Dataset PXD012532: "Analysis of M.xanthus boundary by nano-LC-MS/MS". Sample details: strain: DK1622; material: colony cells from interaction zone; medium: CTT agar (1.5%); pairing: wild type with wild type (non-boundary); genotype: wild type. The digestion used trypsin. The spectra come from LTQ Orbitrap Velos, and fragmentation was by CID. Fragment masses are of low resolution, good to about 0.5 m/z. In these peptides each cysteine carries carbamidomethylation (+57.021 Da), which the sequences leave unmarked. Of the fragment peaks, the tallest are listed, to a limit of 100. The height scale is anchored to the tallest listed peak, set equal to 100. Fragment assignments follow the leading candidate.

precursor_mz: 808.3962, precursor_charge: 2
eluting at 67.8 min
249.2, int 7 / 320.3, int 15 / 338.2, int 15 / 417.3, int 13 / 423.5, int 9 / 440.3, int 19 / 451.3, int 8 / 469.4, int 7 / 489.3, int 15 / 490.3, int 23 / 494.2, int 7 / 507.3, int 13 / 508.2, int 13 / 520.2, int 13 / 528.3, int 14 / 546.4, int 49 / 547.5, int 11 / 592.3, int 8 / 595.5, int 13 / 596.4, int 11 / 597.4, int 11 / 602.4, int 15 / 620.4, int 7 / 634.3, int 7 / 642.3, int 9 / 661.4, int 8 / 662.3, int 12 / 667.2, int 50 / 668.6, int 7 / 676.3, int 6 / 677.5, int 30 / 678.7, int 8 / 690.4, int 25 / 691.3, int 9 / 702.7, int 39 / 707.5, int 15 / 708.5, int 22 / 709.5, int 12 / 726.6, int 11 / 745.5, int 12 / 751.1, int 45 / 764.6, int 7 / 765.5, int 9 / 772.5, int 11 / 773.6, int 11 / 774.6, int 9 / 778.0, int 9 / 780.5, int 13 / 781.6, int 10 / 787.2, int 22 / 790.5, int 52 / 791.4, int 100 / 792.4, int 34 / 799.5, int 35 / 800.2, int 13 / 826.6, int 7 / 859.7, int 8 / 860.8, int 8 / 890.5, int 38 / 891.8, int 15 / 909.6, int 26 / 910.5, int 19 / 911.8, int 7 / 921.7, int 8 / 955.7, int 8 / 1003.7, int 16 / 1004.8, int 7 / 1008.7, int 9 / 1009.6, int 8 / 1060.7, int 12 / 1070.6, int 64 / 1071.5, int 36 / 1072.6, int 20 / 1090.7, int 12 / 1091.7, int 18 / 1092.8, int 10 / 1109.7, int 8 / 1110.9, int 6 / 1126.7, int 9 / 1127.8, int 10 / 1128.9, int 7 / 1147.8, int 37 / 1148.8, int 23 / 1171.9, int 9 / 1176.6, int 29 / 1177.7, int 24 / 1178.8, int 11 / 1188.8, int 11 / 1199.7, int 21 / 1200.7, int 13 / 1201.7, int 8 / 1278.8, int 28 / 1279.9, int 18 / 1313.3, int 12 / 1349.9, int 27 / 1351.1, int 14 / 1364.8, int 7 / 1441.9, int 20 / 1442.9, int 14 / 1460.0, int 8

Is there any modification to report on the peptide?
None to report.

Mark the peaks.
249.2 (b2-H2O), 320.3 (b3-H2O), 338.2 (b3), 451.3 (b4-H2O), 469.4 (b4), 507.3 (y4), 602.4 (y5-H2O), 620.4 (y5), 677.5 (y6), 708.5 (b7-H2O), 709.5 (b7-H2O isotope), 726.6 (b7), 791.4 (y7), 792.4 (y7 isotope), 799.5 (precursor-H2O++), 890.5 (y8), 921.7 (b9-H2O), 1003.7 (y9), 1004.8 (y9 isotope), 1090.7 (y10), 1091.7 (b11-H2O), 1092.8 (b11-H2O isotope), 1109.7 (b11), 1110.9 (b11 isotope), 1147.8 (y11), 1148.8 (y11 isotope), 1278.8 (y12), 1279.9 (y12 isotope), 1349.9 (y13), 1351.1 (y13 isotope), 1364.8 (b13-H2O)

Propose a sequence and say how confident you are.
EHAMGSIVNGLCLSK
Chance of being right: 99%
Lower-ranked matches: nothing close

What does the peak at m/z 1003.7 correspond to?
m/z 1003.7 represents y9, namely the last 9 residues (IVNGLCLSK), charge 1+.